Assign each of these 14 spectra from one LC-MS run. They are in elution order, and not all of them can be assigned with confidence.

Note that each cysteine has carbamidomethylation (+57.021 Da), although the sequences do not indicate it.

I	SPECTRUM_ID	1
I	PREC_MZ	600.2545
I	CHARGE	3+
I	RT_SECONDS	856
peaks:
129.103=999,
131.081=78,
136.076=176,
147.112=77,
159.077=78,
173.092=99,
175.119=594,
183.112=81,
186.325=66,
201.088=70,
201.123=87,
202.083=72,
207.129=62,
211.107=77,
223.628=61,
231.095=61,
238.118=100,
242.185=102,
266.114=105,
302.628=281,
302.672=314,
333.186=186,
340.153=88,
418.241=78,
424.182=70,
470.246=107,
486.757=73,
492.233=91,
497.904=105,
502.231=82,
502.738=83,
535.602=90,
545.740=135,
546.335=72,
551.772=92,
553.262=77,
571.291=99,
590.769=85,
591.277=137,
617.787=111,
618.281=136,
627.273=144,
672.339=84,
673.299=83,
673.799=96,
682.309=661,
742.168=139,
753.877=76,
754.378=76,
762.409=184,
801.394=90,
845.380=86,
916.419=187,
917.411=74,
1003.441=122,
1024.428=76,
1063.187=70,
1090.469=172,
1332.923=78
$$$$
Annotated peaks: 175.12 -> y1; 916.42 -> y8; 333.19 -> y3; 136.08 -> immonium Y; 1090.47 -> y10; 627.27 -> y11²⁺; 545.74 -> y10²⁺; 1003.44 -> y9; 470.25 -> y4; 571.29 -> y5; 801.39 -> y7; 672.34 -> y6; 502.23 -> y9²⁺
Putative peptide: GSNSAEYSSDETTHGTR (confidence 99%)

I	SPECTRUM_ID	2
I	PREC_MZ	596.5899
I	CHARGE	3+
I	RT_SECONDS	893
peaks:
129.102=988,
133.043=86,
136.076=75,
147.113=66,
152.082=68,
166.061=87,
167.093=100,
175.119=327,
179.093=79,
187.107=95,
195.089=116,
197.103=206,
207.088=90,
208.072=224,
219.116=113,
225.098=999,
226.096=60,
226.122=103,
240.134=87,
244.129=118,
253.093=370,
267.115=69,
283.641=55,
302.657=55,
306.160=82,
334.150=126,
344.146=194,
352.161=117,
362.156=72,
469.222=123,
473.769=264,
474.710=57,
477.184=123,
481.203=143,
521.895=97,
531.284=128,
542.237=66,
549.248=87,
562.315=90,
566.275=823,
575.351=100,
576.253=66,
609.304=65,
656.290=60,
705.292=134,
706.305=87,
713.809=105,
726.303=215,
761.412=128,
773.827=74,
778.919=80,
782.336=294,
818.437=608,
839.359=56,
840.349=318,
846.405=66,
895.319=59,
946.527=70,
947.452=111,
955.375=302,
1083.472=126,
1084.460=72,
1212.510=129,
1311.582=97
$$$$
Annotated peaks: 225.10 -> b2; 566.28 -> y4; 253.09 -> internal-HD; 175.12 -> y1; 840.35 -> y6; 955.38 -> y7; 782.34 -> y12²⁺; 726.30 -> y5; 197.10 -> a2; 344.15 -> b3-H2O; 481.20 -> internal-HDVE; 705.29 -> b6; 1212.51 -> y9; 1083.47 -> y8; 477.18 -> b4; 469.22 -> y3; 244.13 -> internal-KD; 352.16 -> internal-HDV; 713.81 -> y11²⁺; 1311.58 -> y10; 521.90 -> y12³⁺; 207.09 -> b2-H2O; 549.25 -> y4-NH3; 133.04 -> immonium C(cam); 306.16 -> y2; 136.08 -> immonium Y; 773.83 -> y12-NH3²⁺; 362.16 -> b3; 576.25 -> b5; 542.24 -> y8²⁺; 656.29 -> y10²⁺; 474.71 -> b8²⁺; 283.64 -> y4²⁺
Putative peptide: SHHDVEKDNCPYMR (confidence 99%)

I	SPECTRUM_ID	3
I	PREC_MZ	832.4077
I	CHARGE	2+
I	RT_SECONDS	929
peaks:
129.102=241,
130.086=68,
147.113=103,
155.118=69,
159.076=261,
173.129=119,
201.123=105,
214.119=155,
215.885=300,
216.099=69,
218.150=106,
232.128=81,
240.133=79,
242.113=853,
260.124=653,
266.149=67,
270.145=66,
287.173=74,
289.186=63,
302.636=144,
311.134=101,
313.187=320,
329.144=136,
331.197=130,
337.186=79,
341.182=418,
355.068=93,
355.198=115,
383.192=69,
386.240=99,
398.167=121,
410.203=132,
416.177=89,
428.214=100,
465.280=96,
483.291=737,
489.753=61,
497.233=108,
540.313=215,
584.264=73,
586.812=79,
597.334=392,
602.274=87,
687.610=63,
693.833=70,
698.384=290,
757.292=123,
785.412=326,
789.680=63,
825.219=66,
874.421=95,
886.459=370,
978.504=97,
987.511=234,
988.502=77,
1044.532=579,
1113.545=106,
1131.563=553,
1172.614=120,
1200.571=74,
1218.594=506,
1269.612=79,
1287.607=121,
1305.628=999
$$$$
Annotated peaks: 1305.63 -> y15; 242.11 -> b3-H2O; 483.29 -> y5; 260.12 -> b3; 1044.53 -> y12; 1131.56 -> y13; 1218.59 -> y14; 341.18 -> b4-H2O; 597.33 -> y7; 886.46 -> y10; 785.41 -> y9; 698.38 -> y8; 159.08 -> b2; 129.10 -> y1-H2O; 987.51 -> y11; 540.31 -> y6; 1287.61 -> y15-H2O; 1113.55 -> y13-H2O; 218.15 -> y2; 201.12 -> y2-NH3; 147.11 -> y1; 428.21 -> b5-H2O; 386.24 -> y4; 602.27 -> b7-H2O; 232.13 -> a3; 240.13 -> internal-PAA; 337.19 -> internal-PPAA; 216.10 -> internal-TGG; 130.09 -> y1-NH3; 266.15 -> internal-PPA; 289.19 -> y3
Putative peptide: TGTVSSSGTTSTGGPPAAK (confidence 99%)

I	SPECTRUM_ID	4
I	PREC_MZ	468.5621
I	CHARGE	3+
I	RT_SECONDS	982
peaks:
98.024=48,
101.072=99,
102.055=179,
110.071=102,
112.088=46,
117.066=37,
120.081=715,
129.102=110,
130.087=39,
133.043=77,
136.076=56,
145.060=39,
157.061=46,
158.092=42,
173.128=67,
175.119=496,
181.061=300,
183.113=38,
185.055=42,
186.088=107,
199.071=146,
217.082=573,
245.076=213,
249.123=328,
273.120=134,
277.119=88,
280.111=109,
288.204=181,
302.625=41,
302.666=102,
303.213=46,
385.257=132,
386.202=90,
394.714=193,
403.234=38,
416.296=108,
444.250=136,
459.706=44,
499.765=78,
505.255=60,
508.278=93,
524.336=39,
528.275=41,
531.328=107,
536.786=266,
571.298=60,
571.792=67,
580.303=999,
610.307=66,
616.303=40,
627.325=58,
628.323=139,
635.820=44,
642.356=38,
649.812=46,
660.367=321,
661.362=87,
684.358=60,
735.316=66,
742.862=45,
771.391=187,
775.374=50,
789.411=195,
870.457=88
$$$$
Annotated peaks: 580.30 -> y10²⁺; 217.08 -> a2; 175.12 -> y1; 536.79 -> y9²⁺; 245.08 -> b2; 394.71 -> y6²⁺; 771.39 -> y6-NH3; 288.20 -> y2; 102.06 -> immonium E; 444.25 -> y7²⁺; 273.12 -> internal-SGQ; 385.26 -> y3; 186.09 -> internal-GQ; 101.07 -> immonium Q; 508.28 -> y8²⁺; 386.20 -> y6-NH3²⁺; 870.46 -> y7-NH3; 499.77 -> y8-NH3²⁺; 133.04 -> immonium C(cam); 571.79 -> y10-NH3²⁺; 571.30 -> y10-H2O²⁺; 684.36 -> y5-NH3; 112.09 -> immonium R-NH3; 635.82 -> y11-H2O²⁺; 158.09 -> y1-NH3; 528.28 -> y9-NH3²⁺; 524.34 -> y4-NH3; 145.06 -> internal-SG; 117.07 -> internal-SG-CO
Putative peptide: DESGQVSCRPIR (confidence 99%)

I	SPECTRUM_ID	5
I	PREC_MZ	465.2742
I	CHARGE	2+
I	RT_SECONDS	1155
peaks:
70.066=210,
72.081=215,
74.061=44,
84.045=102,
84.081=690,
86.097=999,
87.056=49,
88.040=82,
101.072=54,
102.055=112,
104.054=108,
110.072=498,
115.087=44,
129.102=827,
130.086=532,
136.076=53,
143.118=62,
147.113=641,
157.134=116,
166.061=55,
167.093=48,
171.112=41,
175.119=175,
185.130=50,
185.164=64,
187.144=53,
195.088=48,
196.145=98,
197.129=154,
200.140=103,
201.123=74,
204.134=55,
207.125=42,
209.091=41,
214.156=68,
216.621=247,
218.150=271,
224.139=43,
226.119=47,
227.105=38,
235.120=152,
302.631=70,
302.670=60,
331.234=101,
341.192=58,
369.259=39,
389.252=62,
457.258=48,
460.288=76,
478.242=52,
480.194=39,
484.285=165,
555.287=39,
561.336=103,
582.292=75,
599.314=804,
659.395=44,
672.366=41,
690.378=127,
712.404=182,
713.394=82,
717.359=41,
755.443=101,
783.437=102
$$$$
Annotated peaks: 86.10 -> immonium L/I; 129.10 -> y1-H2O; 599.31 -> b5; 84.08 -> immonium K-NH3; 147.11 -> y1; 130.09 -> y1-NH3; 218.15 -> y2; 72.08 -> immonium V; 712.40 -> b6; 484.29 -> b4; 157.13 -> internal-LA-CO; 200.14 -> y2-H2O; 783.44 -> b7; 331.23 -> y3; 755.44 -> a7; 88.04 -> immonium D; 582.29 -> b5-NH3; 201.12 -> y2-NH3; 185.13 -> internal-LA; 369.26 -> b3
Putative peptide: RLVDDLAK (confidence 99%)

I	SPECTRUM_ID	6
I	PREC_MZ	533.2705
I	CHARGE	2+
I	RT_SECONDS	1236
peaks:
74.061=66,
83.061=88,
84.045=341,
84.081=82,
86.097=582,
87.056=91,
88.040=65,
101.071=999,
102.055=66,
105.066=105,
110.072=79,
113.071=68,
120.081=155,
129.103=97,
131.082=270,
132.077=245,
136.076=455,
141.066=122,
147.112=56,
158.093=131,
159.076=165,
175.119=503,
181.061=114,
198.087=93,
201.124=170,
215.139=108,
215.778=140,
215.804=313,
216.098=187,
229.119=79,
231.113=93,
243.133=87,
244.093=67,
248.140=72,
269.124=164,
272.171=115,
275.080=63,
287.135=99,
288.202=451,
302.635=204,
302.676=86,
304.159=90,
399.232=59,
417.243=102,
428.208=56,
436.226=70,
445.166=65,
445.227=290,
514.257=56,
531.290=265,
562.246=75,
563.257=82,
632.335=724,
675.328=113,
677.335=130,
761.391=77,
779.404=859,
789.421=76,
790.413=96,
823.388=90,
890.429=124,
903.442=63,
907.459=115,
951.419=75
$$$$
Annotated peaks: 101.07 -> immonium Q; 779.40 -> y6; 632.34 -> y5; 86.10 -> immonium L/I; 175.12 -> y1; 288.20 -> y2; 84.05 -> immonium E-H2O; 445.23 -> y7-H2O²⁺; 131.08 -> a2; 531.29 -> y4; 216.10 -> internal-SQ; 159.08 -> b2; 269.12 -> b3-H2O; 120.08 -> immonium F; 158.09 -> y1-NH3; 890.43 -> y7-NH3; 141.07 -> b2-H2O; 907.46 -> y7; 215.14 -> internal-EI-CO; 417.24 -> y3; 287.14 -> b3; 198.09 -> internal-SQ-H2O; 87.06 -> immonium N; 243.13 -> internal-EI; 761.39 -> y6-H2O; 244.09 -> internal-NE; 102.06 -> immonium E; 74.06 -> immonium T; 399.23 -> y3-H2O; 514.26 -> y4-NH3
Putative peptide: ASQFTNEIR (confidence 99%)

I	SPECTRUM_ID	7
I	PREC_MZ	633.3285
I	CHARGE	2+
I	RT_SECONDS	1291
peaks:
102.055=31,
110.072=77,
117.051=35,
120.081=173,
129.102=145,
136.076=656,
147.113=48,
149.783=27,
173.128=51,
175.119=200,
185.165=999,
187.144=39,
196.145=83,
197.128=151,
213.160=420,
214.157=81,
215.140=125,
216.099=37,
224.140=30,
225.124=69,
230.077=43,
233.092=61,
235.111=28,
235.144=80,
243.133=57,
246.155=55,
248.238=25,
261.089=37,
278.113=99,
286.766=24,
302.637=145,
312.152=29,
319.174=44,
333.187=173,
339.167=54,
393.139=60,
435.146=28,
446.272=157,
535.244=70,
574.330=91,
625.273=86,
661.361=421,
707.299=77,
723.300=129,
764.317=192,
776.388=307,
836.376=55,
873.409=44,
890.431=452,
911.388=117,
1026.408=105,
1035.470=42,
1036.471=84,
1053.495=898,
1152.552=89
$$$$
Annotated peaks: 185.17 -> a2; 1053.50 -> y9; 136.08 -> immonium Y; 890.43 -> y8; 661.36 -> y6; 213.16 -> b2; 776.39 -> y7; 175.12 -> y1; 333.19 -> y3; 446.27 -> y4; 278.11 -> internal-YN; 574.33 -> y5; 1152.55 -> y10; 1036.47 -> y9-NH3; 393.14 -> internal-YND; 246.16 -> y2; 873.41 -> y8-NH3; 230.08 -> internal-ND; 216.10 -> internal-SQ
Putative peptide: IVYNDSQISAR (confidence 99%)
Probable co-eluting peptide: QLDFGGDSEGSR [z=2] - 319.17 -> y3; 535.24 -> y5; 707.30 -> y7; 764.32 -> y8; 911.39 -> y9; 1026.41 -> y10

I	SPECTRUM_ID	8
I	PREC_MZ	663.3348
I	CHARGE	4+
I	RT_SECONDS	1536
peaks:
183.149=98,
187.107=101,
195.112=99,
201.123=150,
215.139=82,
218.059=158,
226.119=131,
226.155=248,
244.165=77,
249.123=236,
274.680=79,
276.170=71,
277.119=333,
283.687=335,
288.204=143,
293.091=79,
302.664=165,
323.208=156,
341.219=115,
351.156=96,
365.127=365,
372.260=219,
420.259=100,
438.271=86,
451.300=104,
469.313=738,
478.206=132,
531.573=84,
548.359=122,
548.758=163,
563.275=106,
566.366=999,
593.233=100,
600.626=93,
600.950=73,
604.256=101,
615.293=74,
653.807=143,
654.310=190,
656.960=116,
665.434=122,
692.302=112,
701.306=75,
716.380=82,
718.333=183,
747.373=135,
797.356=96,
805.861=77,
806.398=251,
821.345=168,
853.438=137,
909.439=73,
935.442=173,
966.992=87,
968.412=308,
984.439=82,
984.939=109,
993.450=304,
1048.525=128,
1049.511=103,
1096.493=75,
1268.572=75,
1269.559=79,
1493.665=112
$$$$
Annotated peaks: 566.37 -> y5; 469.31 -> y4; 365.13 -> b3; 283.69 -> y5²⁺; 993.45 -> b16²⁺; 372.26 -> y3; 718.33 -> b6; 218.06 -> b2; 323.21 -> internal-PPK; 665.43 -> y6; 984.94 -> b16-NH3²⁺; 451.30 -> y4-H2O; 420.26 -> internal-PPPK; 351.16 -> b6-NH3²⁺; 966.99 -> y16²⁺; 984.44 -> b16-H2O²⁺; 805.86 -> b13²⁺; 701.31 -> b6-NH3
Putative peptide: CGFKPQPEQYHHTLFDVPPPKK (confidence 90%)

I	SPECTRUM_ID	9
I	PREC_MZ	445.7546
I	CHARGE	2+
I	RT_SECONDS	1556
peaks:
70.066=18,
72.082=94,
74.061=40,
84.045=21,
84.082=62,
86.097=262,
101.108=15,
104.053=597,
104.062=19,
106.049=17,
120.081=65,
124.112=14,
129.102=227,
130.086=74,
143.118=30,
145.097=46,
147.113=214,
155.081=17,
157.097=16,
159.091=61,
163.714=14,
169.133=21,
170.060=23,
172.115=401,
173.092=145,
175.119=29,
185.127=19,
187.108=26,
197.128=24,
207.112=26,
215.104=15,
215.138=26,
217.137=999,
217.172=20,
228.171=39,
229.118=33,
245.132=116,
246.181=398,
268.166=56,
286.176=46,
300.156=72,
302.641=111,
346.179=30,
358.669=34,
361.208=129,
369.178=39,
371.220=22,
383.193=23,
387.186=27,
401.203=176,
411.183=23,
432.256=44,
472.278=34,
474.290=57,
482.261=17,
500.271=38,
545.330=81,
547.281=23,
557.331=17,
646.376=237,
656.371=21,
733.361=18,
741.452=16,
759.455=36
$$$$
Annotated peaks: 217.14 -> a2; 104.05 -> immonium M; 246.18 -> y2; 86.10 -> immonium L/I; 646.38 -> y6; 129.10 -> y1-H2O; 147.11 -> y1; 401.20 -> internal-TAID; 173.09 -> internal-TA; 361.21 -> y3; 245.13 -> b2; 72.08 -> immonium V; 545.33 -> y5; 130.09 -> y1-NH3; 300.16 -> internal-AID; 84.08 -> immonium K-NH3; 474.29 -> y4; 268.17 -> internal-LTA-H2O; 145.10 -> internal-TA-CO; 286.18 -> internal-LTA; 74.06 -> immonium T; 228.17 -> y2-H2O; 759.46 -> y7; 229.12 -> internal-ID; 346.18 -> b3; 187.11 -> internal-DV-CO; 215.14 -> internal-LT; 197.13 -> internal-LT-H2O; 185.13 -> internal-AI; 155.08 -> internal-TA-H2O; 741.45 -> y7-H2O; 101.11 -> immonium K; 215.10 -> internal-DV
Putative peptide: MLTAIDVK (confidence 99%)

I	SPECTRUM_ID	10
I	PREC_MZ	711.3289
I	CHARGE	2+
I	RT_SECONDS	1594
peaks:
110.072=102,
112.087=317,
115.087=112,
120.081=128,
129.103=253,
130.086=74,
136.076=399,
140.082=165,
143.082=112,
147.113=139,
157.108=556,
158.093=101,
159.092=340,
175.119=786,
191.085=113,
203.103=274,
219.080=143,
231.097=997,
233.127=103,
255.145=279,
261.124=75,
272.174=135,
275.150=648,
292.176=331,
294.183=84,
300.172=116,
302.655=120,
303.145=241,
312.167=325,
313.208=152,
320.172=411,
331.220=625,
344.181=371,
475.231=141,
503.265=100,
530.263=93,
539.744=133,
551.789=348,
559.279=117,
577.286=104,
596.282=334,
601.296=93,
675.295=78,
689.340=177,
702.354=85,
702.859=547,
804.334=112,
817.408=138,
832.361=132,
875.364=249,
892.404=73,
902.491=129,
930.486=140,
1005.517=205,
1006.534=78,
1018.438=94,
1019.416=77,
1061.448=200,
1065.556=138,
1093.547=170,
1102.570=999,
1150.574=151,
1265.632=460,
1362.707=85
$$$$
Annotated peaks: 231.10 -> b2; 175.12 -> y1; 331.22 -> y2; 157.11 -> y1-H2O; 344.18 -> b3; 159.09 -> immonium W; 596.28 -> y9²⁺; 112.09 -> immonium R-NH3; 203.10 -> a2; 875.36 -> y7-NH3; 1061.45 -> y8-NH3; 313.21 -> y2-H2O; 539.74 -> y8²⁺; 559.28 -> y4-H2O; 804.33 -> y6-NH3; 577.29 -> y4; 158.09 -> y1-NH3; 601.30 -> b5; 530.26 -> b4; 675.30 -> y5-NH3; 892.40 -> y7
Putative peptide: TELWAEDMDRR (confidence 99%)
Probable co-eluting peptide: RYPPMATIYGPR [z=2] - 272.17 -> y2; 320.17 -> b2; 817.41 -> b7; 930.49 -> b8; 1005.52 -> y9; 1093.55 -> b9; 1102.57 -> y10; 1150.57 -> b10; 1265.63 -> y11

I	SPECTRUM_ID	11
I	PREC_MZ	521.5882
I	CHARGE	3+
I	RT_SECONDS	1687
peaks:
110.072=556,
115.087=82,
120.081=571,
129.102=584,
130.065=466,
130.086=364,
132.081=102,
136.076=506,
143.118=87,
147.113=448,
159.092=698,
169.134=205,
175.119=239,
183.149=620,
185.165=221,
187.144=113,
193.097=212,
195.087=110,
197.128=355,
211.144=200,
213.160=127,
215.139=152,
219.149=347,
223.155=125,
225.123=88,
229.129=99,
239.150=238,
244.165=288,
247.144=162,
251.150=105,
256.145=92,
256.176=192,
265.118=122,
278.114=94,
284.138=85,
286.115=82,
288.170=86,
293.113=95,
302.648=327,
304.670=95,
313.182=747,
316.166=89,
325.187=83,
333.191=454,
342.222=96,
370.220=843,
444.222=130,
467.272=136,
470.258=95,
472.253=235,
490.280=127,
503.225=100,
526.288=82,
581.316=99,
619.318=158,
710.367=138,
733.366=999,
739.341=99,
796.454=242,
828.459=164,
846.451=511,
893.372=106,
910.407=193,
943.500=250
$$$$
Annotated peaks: 370.22 -> b3; 159.09 -> immonium W; 129.10 -> y1-H2O; 136.08 -> immonium Y; 333.19 -> y2; 147.11 -> y1; 130.09 -> y1-NH3; 239.15 -> b2-NH3; 910.41 -> y7; 256.18 -> b2; 710.37 -> b6; 467.27 -> b4; 444.22 -> y3-H2O; 893.37 -> y7-NH3; 739.34 -> y5; 342.22 -> a3; 316.17 -> y2-NH3; 286.12 -> internal-GNN
Putative peptide: VRNPWGNNYEWK (confidence 99%)

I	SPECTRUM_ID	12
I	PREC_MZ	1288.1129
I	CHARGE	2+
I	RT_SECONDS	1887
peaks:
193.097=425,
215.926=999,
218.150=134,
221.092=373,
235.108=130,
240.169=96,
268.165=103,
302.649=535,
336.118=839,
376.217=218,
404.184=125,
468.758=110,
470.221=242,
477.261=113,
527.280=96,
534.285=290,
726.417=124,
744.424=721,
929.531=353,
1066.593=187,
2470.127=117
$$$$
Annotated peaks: 336.12 -> b3; 744.42 -> y8; 193.10 -> a2; 221.09 -> b2; 929.53 -> y10; 534.29 -> y6; 470.22 -> internal-PGISD; 376.22 -> y4; 1066.59 -> y11; 218.15 -> y2; 726.42 -> y8-H2O; 477.26 -> y5; 268.17 -> internal-PGI; 527.28 -> internal-PLGTSA
Putative peptide: GYDFPGISDQENWHGKPLGTSAAK (confidence 90%)

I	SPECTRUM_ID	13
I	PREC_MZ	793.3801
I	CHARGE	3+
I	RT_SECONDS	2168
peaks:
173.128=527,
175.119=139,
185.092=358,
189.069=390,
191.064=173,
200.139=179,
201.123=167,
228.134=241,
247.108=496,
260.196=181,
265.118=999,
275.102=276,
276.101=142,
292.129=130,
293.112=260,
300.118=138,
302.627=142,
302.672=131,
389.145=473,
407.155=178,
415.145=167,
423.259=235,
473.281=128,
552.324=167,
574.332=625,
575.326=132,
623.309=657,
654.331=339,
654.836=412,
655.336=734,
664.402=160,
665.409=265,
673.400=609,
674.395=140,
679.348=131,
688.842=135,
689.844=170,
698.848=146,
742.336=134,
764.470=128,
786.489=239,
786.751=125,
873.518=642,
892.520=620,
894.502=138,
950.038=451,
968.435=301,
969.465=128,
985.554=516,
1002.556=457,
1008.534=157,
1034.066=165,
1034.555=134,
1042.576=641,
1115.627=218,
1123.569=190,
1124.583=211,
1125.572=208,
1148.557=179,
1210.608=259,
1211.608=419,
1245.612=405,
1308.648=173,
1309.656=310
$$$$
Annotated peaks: 173.13 -> a2; 1309.66 -> b11; 968.44 -> y8; 201.12 -> b2; 742.34 -> y6
Putative peptide: TVYENLGLQYQTPEAYTMEK (confidence 60%)

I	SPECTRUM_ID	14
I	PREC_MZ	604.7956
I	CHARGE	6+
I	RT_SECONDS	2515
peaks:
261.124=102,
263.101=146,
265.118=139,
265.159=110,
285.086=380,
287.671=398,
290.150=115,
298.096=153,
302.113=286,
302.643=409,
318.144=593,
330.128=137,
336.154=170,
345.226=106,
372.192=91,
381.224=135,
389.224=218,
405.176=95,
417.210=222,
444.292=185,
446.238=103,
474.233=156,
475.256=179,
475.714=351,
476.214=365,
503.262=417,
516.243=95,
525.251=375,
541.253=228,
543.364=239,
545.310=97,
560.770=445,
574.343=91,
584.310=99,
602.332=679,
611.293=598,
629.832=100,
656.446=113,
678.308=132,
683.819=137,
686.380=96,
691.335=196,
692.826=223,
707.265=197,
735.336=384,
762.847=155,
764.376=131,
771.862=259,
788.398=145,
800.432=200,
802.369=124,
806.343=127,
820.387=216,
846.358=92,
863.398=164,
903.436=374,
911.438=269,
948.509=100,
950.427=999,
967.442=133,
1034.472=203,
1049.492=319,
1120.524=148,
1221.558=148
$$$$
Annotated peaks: 950.43 -> y8; 602.33 -> b6; 611.29 -> y11²⁺; 318.14 -> internal-GPY; 560.77 -> y10²⁺; 503.26 -> b5; 735.34 -> y6; 525.25 -> y9²⁺; 903.44 -> b8; 476.21 -> y8²⁺ iso1; 475.71 -> y8²⁺; 1049.49 -> y9; 302.11 -> internal-WD; 911.44 -> b16²⁺; 771.86 -> y14²⁺; 541.25 -> y4; 692.83 -> y12²⁺; 417.21 -> internal-GPYV; 336.15 -> internal-AYT; 863.40 -> y7; 762.85 -> y14-H2O²⁺; 298.10 -> internal-HC; 1120.52 -> y10; 1221.56 -> y11; 263.10 -> internal-DF; 788.40 -> b7; 265.12 -> internal-YT; 683.82 -> y12-H2O²⁺; 381.22 -> y3; 678.31 -> y5; 446.24 -> internal-KGPY; 261.12 -> internal-PY; 584.31 -> b6-H2O; 516.24 -> y9-H2O²⁺; 846.36 -> y7-NH3
Putative peptide: GKGPYVWDVEGNKYLDFLSAYTAVSQGHCHPK (confidence 99%)

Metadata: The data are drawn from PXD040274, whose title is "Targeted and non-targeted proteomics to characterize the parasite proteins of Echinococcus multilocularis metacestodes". Source species: Echinococcus multilocularis. Sample details: material: metacestode vesicle tissue; method: nanoLC C18, Q Exactive, data-dependent label-free. For digestion, trypsin was used. The fragmentation method was HCD.